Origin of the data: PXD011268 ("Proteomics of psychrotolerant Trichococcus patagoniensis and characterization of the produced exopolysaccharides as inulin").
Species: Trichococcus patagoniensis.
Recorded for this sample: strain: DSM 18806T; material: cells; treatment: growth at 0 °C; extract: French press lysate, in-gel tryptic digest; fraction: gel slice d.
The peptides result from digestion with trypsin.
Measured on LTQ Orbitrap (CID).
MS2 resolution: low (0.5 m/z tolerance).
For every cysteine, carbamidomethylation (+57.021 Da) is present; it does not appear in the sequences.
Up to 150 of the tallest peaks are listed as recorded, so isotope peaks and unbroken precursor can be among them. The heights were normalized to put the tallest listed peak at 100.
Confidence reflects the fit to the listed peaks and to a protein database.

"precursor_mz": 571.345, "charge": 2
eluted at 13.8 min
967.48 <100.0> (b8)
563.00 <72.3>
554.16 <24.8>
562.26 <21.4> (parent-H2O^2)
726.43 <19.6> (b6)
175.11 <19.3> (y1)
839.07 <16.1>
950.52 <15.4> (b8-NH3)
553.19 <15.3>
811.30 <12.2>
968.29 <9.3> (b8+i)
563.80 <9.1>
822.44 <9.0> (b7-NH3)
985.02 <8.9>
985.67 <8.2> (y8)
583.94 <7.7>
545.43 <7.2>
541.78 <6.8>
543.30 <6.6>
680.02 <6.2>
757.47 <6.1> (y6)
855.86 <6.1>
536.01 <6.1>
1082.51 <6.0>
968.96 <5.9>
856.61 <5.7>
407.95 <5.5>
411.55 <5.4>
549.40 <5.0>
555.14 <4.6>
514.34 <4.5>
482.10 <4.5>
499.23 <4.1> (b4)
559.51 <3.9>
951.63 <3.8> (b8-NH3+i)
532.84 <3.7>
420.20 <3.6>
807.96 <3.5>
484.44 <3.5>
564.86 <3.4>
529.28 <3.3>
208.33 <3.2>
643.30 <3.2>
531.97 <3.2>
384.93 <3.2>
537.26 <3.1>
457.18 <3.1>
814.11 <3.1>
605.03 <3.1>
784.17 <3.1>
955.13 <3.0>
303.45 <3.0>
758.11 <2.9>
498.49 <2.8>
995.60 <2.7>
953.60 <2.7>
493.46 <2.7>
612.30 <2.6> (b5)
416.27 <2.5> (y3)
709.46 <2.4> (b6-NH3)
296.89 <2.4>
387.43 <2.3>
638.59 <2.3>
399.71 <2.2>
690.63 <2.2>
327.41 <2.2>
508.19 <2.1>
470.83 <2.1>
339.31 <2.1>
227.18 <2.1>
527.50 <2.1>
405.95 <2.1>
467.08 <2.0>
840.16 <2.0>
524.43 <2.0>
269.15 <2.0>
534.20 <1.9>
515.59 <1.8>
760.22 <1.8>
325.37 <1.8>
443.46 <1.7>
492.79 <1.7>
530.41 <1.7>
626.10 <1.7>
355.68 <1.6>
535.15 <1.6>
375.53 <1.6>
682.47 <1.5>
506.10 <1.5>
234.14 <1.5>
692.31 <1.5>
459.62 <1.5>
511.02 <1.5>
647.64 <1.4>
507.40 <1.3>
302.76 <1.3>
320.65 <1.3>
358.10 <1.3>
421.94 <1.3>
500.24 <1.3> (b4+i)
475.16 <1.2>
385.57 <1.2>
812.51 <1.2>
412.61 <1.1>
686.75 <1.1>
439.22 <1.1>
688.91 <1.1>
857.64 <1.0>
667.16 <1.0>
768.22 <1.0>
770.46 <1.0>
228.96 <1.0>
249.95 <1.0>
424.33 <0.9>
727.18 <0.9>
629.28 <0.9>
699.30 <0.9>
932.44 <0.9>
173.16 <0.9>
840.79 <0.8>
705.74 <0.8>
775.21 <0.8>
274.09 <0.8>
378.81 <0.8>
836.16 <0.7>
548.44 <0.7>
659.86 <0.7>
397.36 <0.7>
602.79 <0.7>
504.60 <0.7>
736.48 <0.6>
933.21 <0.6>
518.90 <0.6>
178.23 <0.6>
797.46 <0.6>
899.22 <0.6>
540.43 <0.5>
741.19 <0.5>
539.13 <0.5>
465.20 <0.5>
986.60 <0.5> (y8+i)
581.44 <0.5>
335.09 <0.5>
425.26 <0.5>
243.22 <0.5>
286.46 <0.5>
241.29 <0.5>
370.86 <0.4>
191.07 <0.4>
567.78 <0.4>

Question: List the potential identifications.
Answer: REVNLNIKR
Confidence: 0.99

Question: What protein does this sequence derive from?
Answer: Small ribosomal subunit protein uS13 (rpsM, A0A2T5IP93), residues 71 to 79.